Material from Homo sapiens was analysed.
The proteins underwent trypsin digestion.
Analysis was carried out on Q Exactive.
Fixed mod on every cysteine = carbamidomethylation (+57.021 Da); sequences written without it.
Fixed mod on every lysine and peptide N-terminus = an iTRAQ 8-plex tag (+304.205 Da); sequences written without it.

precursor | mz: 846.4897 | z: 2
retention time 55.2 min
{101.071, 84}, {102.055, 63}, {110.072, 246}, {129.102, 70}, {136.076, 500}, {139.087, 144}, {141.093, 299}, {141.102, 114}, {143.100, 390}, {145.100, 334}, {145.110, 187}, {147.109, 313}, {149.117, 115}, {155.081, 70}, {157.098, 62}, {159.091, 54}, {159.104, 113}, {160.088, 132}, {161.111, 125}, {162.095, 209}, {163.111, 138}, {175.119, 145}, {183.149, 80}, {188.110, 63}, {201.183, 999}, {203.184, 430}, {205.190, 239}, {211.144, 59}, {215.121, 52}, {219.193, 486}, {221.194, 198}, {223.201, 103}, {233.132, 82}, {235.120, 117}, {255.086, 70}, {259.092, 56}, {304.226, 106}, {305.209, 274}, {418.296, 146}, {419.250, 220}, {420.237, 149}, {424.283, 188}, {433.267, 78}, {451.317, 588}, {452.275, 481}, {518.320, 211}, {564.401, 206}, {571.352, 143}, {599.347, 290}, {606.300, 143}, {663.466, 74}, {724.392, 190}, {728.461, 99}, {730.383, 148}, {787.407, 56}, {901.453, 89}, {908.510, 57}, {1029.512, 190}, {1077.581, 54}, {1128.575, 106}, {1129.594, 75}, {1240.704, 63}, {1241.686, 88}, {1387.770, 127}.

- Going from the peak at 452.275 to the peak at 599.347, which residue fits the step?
  The spacing comes out at 147.072. That corresponds to phenylalanine (F), residue mass 147.068.

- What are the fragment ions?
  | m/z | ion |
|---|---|
| 451.32 | y1 +K |
| 564.40 | y2 +L |
| 663.47 | y3 +V |
| 1240.70 | y8 |
| 452.28 | b1 +F |
| 599.35 | b2 +F |
| 730.38 | b3 +M |
| 787.41 | b4 +G |
| 901.45 | b5 +N |
| 1029.51 | b6 +Q |
| 1128.58 | b7 +V |
| 424.28 | a1 |
| 571.35 | a2 |
| 101.07 | immonium Q |
| 305.21 | whole tag |

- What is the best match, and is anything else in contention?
  FFMGNQVLK - confident, 99%

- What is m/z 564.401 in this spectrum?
  Ion: y2. m/z: 564.401. Corresponds to the last 2 residues (LK), charge 1+.